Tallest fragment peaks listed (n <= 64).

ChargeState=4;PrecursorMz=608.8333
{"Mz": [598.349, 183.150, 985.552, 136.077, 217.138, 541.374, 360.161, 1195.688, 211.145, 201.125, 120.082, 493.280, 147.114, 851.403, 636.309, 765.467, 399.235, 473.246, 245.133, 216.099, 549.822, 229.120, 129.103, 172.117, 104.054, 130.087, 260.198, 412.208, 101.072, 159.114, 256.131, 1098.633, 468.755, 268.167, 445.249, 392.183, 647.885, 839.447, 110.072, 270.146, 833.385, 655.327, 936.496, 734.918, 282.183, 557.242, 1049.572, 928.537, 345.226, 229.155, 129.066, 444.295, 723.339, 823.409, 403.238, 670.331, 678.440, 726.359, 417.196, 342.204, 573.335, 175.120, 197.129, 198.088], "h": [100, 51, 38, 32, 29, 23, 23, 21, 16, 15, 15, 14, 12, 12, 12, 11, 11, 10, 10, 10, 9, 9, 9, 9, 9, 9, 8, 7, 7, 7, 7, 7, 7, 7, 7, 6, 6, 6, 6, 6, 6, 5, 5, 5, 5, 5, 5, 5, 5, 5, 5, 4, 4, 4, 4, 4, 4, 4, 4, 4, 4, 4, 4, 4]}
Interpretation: MLDLYSQISSVPIGYSHPALLK
Estimated confidence: secure, 99%
Other possibilities: none found
Modified residues: none
Elemental formula: C112H178N26O32S
Precursor mass error: +9.0 ppm
Bond coverage: 17 of 21
Protein match: 4-aminobutyrate aminotransferase, mitochondrial (ABAT, P80404)
Measured neutral mass: 2431.304 Da
Stretches of unproven order: M1-L2, P18-L20
Annotation: 101.072: imm. Q; 104.054: imm. M; 110.072: imm. H; 129.103: y1-H2O; 130.087: y1-NH3; 136.077: imm. Y; 147.114: y1; 183.150: PI-CO internal; 197.129: VP internal; 198.088: SQ-H2O internal; 201.125: IS internal; 211.145: PI internal; 216.099: SQ internal; 217.138: a2; 229.120: LD internal; 245.133: b2; 260.198: y2; 268.167: PIG internal; 282.183: PAL internal; 342.204: LDL internal; 360.161: b3; 392.183: DLY internal; 399.235: y11+++; 445.249: a4; 473.246: b4; 493.280: y9++; 541.374: y5; 549.822: y10++; 598.349: y11++; 636.309: b5; 647.885: y12++; 655.327: PIGYSH internal; 678.440: y6; 723.339: b6; 734.918: y14++; 765.467: y7; 823.409: a7; 833.385: b7-H2O; 851.403: b7; 928.537: y8; 985.552: y9; 1098.633: y10; 1195.688: y11

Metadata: The sample originates from Homo sapiens. Sample conditions: method: Q Exactive, LC-MS/MS. Digestion was done with trypsin. The fragments were produced by HCD.